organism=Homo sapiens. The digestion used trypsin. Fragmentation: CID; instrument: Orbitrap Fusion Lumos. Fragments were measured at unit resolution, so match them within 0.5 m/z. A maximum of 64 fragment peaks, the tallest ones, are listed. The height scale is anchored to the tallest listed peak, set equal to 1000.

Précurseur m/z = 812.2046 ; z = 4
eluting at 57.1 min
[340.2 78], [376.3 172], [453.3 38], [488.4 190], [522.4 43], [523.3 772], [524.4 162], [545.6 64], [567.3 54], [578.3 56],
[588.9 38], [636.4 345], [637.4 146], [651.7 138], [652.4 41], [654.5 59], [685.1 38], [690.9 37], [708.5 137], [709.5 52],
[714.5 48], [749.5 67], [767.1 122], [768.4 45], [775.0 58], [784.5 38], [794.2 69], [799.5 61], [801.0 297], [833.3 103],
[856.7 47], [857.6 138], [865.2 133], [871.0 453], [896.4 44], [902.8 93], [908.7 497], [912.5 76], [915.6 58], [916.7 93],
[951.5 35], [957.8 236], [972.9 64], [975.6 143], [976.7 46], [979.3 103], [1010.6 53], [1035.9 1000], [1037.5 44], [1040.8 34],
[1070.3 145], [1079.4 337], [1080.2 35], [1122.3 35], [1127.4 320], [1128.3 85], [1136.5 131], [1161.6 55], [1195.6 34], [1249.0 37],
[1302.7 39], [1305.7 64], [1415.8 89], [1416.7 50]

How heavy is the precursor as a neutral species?
The expression (m/z − 1.00728) × 4 evaluates to 3244.789 Da.

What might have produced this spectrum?
1. (tmt)-LDQGGVIQDFINALDQLSNPELLFK(tmt): confident, 99%

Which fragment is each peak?
376.3 y(1), 488.4 y(6)^2, 523.3 y(2), 524.4 y(2) iso1, 545.6 y(7)^2, 588.9 y(8)^2, 636.4 y(3), 637.4 y(3) iso1, 708.5 b(11)^2, 749.5 y(4), 767.1 y(11)^2, 799.5 b(6), 801.0 b(13)^2, 857.6 b(14)^2, 912.5 b(7), 972.9 y(15)^2, 975.6 y(6), 976.7 y(6) iso1, 979.3 b(16)^2, 1035.9 b(17)^2, 1040.8 b(8), 1070.3 b(18)-H2O^2, 1079.4 b(18)^2, 1127.4 b(19)-H2O^2, 1136.5 b(19)^2, 1302.7 b(10), 1305.7 b(22)^2, 1415.8 b(11), 1416.7 b(11) iso1